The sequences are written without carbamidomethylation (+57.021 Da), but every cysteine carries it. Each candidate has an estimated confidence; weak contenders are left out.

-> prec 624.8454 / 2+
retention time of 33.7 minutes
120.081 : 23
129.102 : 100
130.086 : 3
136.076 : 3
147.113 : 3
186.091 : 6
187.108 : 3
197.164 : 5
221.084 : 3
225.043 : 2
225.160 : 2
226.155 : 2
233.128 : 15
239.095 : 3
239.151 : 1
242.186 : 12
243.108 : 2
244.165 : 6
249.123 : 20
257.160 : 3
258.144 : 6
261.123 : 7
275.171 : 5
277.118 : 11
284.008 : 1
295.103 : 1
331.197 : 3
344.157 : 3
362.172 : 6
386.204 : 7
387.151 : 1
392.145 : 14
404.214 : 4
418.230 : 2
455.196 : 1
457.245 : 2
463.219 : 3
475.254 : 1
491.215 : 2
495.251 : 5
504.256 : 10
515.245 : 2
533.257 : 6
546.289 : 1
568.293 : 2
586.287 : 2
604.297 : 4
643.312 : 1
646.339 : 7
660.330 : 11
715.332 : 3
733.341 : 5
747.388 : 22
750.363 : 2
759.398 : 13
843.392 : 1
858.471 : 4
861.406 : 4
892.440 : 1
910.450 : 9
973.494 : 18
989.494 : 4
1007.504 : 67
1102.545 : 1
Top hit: LKPYTLEEQK [confident]
Elemental formula: C57H93N13O18
Calculated monoisotopic mass: 1247.6762 Da
Precursor mass error: +0.1 ppm
Protein: Sodium/potassium-transporting ATPase subunit beta-3 (ATP1B3, P54709)
Position in protein: 114-123
Order taken from the database: L1-K2
Matched peaks: 129.10 y1-H2O, 130.09 y1-NH3, 136.08 Y immonium, 147.11 y1, 225.16 b2-NH3, 242.19 b2, 257.16 y2-H2O, 258.14 y2-NH3, 275.17 y2, 362.17 internal PYT, 386.20 y3-H2O, 387.15 internal EEQ, 404.21 y3, 475.25 internal PYTL, 495.25 y8-H2O^2, 504.26 y8^2, 515.25 y4-H2O, 533.26 y4, 604.30 internal PYTLE, 646.34 y5, 733.34 internal PYTLEE, 747.39 y6, 892.44 y7-H2O, 910.45 y7, 989.49 y8-H2O, 1007.50 y8

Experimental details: Species of origin: Homo sapiens. Peptide fragmentation: HCD.